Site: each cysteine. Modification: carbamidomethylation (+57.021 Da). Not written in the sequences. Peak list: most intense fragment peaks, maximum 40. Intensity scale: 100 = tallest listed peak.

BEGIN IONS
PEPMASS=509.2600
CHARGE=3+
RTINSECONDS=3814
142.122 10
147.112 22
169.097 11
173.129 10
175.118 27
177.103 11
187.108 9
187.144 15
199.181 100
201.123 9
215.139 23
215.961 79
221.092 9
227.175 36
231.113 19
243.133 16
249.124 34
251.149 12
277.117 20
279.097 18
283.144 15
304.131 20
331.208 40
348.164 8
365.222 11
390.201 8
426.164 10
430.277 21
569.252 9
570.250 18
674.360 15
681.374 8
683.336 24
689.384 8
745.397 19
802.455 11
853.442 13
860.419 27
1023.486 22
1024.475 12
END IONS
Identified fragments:
- y1, 147.112
- a2, 199.181
- y2-NH3, 201.123
- b2, 227.175
- y3, 365.222
- internal-LEF, 390.201
- internal-FYD, 426.164
- y6, 674.360
- y7, 745.397
- y8, 860.419
- y9, 1023.486
Rank 1: LLEFYDATAHFAK
Estimated probability: 99%
Modifications: none
Molecular formula: C73H104N16O20
Calculated mass: 1524.7613 Da
Intensity explained: 34%
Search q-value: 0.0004
Taxon: Bos taurus
Observed mass: 1524.758 Da
Residues the ladder does not order: E3-F4, T8-H10, F11-A12

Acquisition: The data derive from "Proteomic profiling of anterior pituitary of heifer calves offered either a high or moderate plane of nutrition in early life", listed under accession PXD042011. The material is from Bos taurus. The study asks how an enhanced plane of nutrition in early life affects the anterior pituitary proteome of heifer calves. Calves were fed a high or moderate plane of nutrition from 3 to 21 weeks of age. Anterior pituitary tissue was then harvested for label-free proteomics. enzyme=trypsin. Instrument: Q Exactive HF (fragmentation by HCD).